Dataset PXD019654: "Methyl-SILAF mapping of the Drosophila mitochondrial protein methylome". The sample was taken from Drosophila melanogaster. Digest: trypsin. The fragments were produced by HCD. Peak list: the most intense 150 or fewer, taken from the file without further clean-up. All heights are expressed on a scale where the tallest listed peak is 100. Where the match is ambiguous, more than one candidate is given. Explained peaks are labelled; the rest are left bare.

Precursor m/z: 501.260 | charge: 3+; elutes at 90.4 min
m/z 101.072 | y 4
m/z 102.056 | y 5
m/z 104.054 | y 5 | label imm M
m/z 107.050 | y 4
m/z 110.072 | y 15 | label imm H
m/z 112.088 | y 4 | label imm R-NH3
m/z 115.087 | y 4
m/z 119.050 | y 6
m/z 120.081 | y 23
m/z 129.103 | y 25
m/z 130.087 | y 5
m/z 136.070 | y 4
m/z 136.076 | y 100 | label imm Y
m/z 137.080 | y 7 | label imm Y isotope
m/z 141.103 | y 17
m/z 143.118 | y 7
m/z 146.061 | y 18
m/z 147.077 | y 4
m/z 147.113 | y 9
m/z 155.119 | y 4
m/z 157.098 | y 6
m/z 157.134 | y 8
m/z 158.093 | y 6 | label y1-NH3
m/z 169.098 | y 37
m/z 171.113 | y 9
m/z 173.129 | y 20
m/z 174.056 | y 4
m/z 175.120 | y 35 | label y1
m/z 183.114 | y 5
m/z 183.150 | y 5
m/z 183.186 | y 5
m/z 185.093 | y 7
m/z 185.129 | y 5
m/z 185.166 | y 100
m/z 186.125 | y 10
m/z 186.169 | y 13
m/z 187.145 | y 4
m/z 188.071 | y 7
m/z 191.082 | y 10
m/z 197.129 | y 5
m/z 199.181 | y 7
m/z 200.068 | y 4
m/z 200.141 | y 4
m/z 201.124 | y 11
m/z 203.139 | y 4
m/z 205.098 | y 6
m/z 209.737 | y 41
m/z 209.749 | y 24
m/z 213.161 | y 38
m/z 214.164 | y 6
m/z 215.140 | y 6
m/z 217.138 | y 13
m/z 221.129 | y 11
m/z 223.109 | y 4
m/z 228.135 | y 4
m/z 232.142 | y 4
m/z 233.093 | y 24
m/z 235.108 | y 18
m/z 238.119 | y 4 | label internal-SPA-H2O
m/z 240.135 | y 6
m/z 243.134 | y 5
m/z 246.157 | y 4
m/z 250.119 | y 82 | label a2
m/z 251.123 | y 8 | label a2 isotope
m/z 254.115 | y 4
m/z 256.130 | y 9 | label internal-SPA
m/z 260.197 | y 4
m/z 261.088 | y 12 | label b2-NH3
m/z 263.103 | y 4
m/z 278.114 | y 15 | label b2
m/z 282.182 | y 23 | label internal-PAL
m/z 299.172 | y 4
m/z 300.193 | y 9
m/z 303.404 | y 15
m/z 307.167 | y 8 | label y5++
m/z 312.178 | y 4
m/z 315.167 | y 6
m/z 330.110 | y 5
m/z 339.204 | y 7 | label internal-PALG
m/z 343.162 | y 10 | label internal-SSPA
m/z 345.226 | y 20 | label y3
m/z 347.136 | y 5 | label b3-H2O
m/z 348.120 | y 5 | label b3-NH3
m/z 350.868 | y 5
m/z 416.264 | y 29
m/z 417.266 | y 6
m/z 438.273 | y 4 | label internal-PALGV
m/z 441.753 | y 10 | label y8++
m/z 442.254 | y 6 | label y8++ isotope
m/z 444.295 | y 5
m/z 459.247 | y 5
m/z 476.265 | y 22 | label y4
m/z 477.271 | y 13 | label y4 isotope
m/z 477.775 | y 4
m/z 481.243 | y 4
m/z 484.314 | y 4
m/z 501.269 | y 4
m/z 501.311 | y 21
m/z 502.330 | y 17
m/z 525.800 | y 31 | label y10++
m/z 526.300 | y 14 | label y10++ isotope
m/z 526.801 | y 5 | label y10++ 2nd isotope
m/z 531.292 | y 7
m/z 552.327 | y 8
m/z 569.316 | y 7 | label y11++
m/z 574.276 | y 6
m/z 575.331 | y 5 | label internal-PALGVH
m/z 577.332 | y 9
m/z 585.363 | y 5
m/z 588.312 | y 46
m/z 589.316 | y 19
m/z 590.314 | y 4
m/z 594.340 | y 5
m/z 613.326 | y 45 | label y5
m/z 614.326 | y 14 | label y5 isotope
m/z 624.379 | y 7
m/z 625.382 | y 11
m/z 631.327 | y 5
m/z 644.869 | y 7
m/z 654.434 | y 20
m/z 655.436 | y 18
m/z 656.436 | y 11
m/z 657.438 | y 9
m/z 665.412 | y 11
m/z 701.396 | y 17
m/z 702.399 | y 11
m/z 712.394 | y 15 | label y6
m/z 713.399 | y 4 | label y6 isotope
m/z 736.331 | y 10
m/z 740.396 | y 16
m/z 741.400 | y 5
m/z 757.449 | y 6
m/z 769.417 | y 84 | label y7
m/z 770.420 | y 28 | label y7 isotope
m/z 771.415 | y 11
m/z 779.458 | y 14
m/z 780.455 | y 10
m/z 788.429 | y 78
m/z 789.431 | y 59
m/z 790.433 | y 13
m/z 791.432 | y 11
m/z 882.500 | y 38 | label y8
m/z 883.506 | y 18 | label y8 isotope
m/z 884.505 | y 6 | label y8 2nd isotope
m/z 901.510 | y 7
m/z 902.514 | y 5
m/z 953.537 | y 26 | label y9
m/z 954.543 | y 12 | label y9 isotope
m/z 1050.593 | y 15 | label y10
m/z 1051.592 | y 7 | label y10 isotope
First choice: NYSSPALGVHMGLR - 0.99
Theoretical neutral mass: 1500.7507 Da; Matched intensity: 39%; Neutral mass: 1500.758 Da; Stretches of unproven order: N1-Y2, G12-L13